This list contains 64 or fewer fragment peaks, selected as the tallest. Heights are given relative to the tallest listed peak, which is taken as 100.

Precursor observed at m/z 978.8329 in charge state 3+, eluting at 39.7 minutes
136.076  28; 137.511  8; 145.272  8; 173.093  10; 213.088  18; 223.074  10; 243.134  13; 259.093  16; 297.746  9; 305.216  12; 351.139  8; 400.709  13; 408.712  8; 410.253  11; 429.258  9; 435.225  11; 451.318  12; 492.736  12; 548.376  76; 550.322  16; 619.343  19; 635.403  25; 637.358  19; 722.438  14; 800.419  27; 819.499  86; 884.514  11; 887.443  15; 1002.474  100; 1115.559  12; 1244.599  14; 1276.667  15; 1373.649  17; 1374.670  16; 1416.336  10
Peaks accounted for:
451.318 y1 +K[TMTpro]
548.376 y2 +P
635.403 y3 +S
722.438 y4 +S
819.499 y5 +P
410.253 y5^2
1276.667 y10
550.322 b3 +[TMTpro]-SAS
637.358 b4 +S
800.419 b5 +Y
887.443 b6 +S
1002.474 b7 +D
1115.559 b8 +I
1244.599 b9 +E
1373.649 b10 +E
619.343 b4-H2O
173.093 int AT
213.088 int PD
243.134 int IE
259.093 int EE
136.076 immonium Y
305.216 cleaved tag
Possible sequences:
  [TMTpro]-SASSYSDIEEIATPDSSAPSSPK[TMTpro], probability 99%
Modified residues: a TMTpro tag on the N-terminus and a TMTpro tag on K23
Elemental formula: C113[13C]14H202N26[15N]4O48
Matched intensity: 81%
Bonds covered: 14 of 22
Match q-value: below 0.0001
Protein match: Neuron navigator 1 (Nav1, Q8CH77)
Residues: 1231-1253
Protein's organism: Mus musculus
Neutral mass: 2933.477 Da
Order not fixed by the main ion series: S1-S3, I11-T13, P14-A18

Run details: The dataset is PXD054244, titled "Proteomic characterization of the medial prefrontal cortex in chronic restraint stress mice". The sample originates from Mus musculus. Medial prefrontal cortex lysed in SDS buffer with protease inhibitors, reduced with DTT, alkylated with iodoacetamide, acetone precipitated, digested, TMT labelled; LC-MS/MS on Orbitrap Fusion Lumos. The sample: material: medial prefrontal cortex. The proteins had been digested by trypsin. Acquisition instrument: Orbitrap Fusion Lumos.